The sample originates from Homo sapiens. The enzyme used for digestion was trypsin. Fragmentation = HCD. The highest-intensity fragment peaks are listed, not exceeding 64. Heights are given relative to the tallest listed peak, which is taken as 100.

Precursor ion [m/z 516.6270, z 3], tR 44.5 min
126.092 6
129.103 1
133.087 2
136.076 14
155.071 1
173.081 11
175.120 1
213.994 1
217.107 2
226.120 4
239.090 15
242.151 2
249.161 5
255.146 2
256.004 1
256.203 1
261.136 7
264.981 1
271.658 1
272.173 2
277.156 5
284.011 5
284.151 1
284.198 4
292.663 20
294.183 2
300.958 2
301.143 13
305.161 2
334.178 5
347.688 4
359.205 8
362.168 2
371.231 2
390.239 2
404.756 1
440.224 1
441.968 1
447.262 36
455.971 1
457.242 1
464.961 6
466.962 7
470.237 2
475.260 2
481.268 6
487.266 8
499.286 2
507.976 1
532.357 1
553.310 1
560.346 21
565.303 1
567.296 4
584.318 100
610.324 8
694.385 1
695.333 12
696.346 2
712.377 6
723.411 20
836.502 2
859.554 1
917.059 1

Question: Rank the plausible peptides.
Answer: [Acetyl]-LYKIYIQPQSPR
ID confidence: firm

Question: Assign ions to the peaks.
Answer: Imm-Y at 136.076, y1 at 175.120, int. QP at 226.120, int. IQ at 242.151, int. IY-28 at 249.161, y2-17 at 255.146, y2 at 272.173, int. IY at 277.156, y5-17^2+ at 284.151, y5^2+ at 292.663, y6-18^2+ at 347.688, y3 at 359.205, int. IYI at 390.239, b3 at 447.262, y4-17 at 470.237, y4 at 487.266, b4 at 560.346, y5-17 at 567.296, y5 at 584.318, y6 at 712.377, b5 at 723.411, b6 at 836.502

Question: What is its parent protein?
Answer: Regulator of G-protein signaling 13 (RGS13, O14921), residues 86 to 97.

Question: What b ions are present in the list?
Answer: b3, b4, b5 and b6.

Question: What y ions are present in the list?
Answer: y1, y2, y3, y4, y5 and y6.